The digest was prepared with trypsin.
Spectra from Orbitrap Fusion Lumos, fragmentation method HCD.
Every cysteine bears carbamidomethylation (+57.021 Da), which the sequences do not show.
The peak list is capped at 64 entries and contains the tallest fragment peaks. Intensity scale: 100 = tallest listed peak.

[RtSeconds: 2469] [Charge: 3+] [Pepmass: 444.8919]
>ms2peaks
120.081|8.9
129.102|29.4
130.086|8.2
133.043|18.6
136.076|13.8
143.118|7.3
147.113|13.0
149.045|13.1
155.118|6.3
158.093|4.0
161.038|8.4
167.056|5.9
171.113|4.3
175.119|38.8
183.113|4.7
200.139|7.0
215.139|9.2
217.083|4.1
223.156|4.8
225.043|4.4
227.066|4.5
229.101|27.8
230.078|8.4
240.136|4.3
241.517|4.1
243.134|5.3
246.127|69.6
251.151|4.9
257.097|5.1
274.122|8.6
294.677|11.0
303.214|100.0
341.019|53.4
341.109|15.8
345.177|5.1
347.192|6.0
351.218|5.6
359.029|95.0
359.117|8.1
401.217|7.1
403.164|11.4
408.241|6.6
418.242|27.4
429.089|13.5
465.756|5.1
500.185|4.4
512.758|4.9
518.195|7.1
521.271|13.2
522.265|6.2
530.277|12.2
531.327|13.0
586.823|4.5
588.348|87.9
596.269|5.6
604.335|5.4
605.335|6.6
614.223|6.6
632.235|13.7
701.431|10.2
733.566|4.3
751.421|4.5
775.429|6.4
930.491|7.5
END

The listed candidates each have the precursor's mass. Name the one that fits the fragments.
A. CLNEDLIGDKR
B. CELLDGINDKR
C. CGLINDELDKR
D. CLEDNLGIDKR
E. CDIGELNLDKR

Option D.

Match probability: 99%
Fragment assignments: a1 at 133.043, LG-CO internal at 143.118, y1-NH3 at 158.093, LG internal at 171.113, y1 at 175.119, LE-CO internal at 215.139, DN internal at 230.078, LE internal at 243.134, a2 at 246.127, b2 at 274.122, y5++ at 294.677, y2 at 303.214, y6++ at 351.218, y3-NH3 at 401.217, b3 at 403.164, y7++ at 408.241, y3 at 418.242, y8++ at 465.756, b4-H2O at 500.185, b4 at 518.195, y9-H2O++ at 521.271, y9++ at 530.277, y4 at 531.327, y10++ at 586.823, y5 at 588.348, b5-H2O at 614.223, b5 at 632.235, y6 at 701.431, y8 at 930.491